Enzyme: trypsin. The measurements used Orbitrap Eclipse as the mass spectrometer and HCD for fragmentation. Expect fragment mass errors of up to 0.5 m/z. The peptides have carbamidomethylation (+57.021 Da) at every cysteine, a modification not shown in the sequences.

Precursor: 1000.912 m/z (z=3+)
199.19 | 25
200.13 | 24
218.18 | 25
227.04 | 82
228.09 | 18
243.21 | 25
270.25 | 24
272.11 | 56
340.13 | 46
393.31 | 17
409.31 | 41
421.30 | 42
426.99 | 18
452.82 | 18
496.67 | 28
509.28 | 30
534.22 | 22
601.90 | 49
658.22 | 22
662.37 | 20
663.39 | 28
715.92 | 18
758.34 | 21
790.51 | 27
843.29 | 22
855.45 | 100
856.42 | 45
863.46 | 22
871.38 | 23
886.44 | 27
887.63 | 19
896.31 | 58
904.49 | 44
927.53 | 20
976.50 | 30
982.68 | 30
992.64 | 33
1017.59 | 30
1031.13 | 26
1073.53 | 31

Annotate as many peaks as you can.
218.18: y2 +AK
855.45: y8
992.64: y9 +H
601.90: y11(2+) +PI
871.38: y16(2+)
421.30: b4
790.51: b7 +LQQ
904.49: b8 +N
452.82: b8(2+)
1017.59: b9 +I
509.28: b9(2+)
843.29: b15(2+)
1073.53: b19(2+)
886.44: b8-18
393.31: a4
662.37: b6 or y18(3+)
758.34: y14(2+) or y7
856.42: y8 M+1
887.63: b8-18 M+1

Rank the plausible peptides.
GLLHLQQNIEIPEISLPIHPIITNVAK
Probability: 99%

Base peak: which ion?
The ion observed at m/z 855.45 is y8. It represents the last 8 residues (PIITNVAK), charge 1+.

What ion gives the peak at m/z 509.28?
mz=509.28; ion=b9(2+); description=the first 9 residues (GLLHLQQNI), charge 2+